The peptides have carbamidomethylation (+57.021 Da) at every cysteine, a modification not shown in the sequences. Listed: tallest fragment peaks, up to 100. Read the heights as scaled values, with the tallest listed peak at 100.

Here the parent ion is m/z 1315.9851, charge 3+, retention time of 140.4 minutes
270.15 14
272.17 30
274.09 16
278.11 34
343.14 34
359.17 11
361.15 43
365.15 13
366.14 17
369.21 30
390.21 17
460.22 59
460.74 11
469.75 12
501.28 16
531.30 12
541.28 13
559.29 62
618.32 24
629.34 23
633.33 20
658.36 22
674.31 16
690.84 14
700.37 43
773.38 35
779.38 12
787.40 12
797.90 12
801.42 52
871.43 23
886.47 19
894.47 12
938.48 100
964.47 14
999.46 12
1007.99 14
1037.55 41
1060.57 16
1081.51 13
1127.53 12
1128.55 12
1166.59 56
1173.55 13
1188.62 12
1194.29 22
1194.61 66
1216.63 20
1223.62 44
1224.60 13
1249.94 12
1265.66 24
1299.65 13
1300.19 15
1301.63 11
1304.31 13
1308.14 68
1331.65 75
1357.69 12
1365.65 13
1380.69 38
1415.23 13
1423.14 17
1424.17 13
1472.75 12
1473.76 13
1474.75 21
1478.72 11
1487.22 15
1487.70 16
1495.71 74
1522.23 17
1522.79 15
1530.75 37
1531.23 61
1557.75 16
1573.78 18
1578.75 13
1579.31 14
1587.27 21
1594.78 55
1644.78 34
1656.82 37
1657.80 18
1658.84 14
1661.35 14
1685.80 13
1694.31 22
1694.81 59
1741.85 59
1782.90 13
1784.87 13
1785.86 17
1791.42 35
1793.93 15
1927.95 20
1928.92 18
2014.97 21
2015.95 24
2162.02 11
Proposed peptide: VTCVVVDISKDDPEVQFSWFVDDVEVHTAQTKPR
ID confidence: almost certain
Lower-ranked matches: none
Modified residues: only the fixed ones
Elemental formula: C175H269N45O57S
Calculated monoisotopic mass: 3944.9255 Da
Error: +2.0 ppm
Backbone bonds with an ion: 17 of 33
Residues the ladder does not order: V1-C3, K10-D11, P13-E14, V21-K32, P33-R34
Assignments: y2 272.17 | y14 2+ 797.90 | y15 1741.85 | y16 1927.95 | y16 2+ 964.47 | y17 2014.97 | y17 2+ 1007.99 | y22 2+ 1308.14 | y23 2+ 1365.65 | y25 2+ 1487.22 | y26 2+ 1530.75 | y27 2+ 1587.27 | y28 2+ 1644.78 | y29 2+ 1694.31 | b3 361.15 | b4 460.22 | b5 559.29 | b6 658.36 | b7 773.38 | b8 886.47 | b11 1216.63 | b12 1331.65 | b14 1557.75 | b14 2+ 779.38 | b15 1656.82 | b16 1784.87 | y13-NH3 1478.72 | y22-NH3 2+ 1299.65 | y26-NH3 2+ 1522.23 | y27-NH3 2+ 1578.75 | y29-NH3 2+ 1685.80 | b3-H2O 343.14 | b5-H2O 541.28 | b26-H2O 2+ 1495.71 | a5 531.30 | a11 1188.62 | int. CVV 359.17 | y29 2+ M+1 1694.81

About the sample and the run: Species listed for the study: Homo sapiens and Mus musculus. Digestion protease: trypsin. The experiment used Q Exactive as its mass spectrometer.